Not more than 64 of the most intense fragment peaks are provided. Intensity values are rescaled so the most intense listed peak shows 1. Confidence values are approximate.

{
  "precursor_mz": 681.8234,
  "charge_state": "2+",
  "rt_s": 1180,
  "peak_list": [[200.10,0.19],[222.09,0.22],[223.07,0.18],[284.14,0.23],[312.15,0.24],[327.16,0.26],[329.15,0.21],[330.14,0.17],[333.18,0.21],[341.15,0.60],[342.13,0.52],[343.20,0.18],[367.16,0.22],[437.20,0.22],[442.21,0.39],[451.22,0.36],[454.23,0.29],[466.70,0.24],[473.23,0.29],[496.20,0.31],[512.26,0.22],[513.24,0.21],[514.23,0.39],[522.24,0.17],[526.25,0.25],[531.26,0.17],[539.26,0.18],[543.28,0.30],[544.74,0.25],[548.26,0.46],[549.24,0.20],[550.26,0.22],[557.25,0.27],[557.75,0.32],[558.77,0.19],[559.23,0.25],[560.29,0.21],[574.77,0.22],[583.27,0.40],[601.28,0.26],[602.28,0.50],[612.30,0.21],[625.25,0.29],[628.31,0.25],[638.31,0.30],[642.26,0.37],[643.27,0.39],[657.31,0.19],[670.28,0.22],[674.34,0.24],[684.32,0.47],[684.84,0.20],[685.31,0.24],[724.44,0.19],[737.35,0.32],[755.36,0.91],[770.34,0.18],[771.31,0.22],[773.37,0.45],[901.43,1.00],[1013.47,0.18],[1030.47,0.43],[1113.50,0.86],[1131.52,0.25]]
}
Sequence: ETLQETAQETVN (0.90)
Modified residues: none
Share of listed intensity explained: 26%
Cleavages seen: 5 of 11
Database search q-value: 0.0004
Source protein: Uncharacterized protein (LOC114117619, A0AC11D390)
Protein's organism: Ovis aries
Order not fixed by the main ion series: E1-E5, T6-A7, V11-N12
Assignments:
333.18 y3+
343.20 int TLQ
454.23 b4-H2O+
583.27 b5-H2O+
601.28 b5+
684.32 b6-H2O+
685.31 b6-NH3+
755.36 b7-H2O+
773.37 b7+
901.43 b8+
1030.47 b9+
1131.52 b10+

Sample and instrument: The biological material was derived from Ovis aries. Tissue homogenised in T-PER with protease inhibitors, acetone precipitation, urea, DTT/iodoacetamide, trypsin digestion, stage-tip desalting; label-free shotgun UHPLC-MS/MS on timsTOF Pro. Cleavage enzyme: trypsin. Measurements were performed with timsTOF Pro as the instrument.